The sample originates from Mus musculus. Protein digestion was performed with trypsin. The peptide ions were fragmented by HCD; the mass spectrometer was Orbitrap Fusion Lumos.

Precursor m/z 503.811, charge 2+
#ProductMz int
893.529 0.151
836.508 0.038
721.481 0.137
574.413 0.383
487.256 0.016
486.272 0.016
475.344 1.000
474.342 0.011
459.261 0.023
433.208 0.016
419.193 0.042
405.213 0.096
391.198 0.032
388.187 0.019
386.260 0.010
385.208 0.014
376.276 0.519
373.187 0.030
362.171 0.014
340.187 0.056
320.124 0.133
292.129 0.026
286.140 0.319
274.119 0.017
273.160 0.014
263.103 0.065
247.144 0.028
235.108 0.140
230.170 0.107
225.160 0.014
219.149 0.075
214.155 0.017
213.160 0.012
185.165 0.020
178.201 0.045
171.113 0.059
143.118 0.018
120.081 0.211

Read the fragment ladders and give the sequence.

The precursor is at m/z 503.811, its charge is 2+, and its neutral mass is 1005.607 Da.

y ladder, starting at 19.018 for water plus a proton, read from the C-terminus:
y1 376.276: +357.258 = K(+229.16)
y2 475.344: +99.068 = V
y3 574.413: +99.069 = V
y4 721.481: +147.068 = F
y5 836.508: +115.027 = D
y6 893.529: +57.021 = G
Between the last y ion and the whole peptide (MH+): 113.09 = L/I

b series, reading in from the N-terminus, initial value a proton (1.007):
b2 171.113: +170.106 = a gap consistent with A + V, or G + L/I
b3 286.140: +115.027 = D
b4 433.208: +147.068 = F
Delta (MH+ - H2O - last b): 555.40 = unidentified residues

For the matched peptide, IGDFVVK(+229.16), the calculated mass is 1005.606 Da. Telling L from I takes more than these masses.

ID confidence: 0.99
Fragment assignments: 120.081 -> imm. F, 143.118 -> a2, 171.113 -> b2, 219.149 -> FV-28 internal, 230.170 -> intact tag, 235.108 -> DF-28 internal, 247.144 -> FV internal, 263.103 -> DF internal, 286.140 -> b3, 320.124 -> GDF internal, 362.171 -> DFV internal, 376.276 -> y1, 405.213 -> a4, 419.193 -> GDFV internal, 433.208 -> b4, 475.344 -> y2, 574.413 -> y3, 721.481 -> y4, 836.508 -> y5, 893.529 -> y6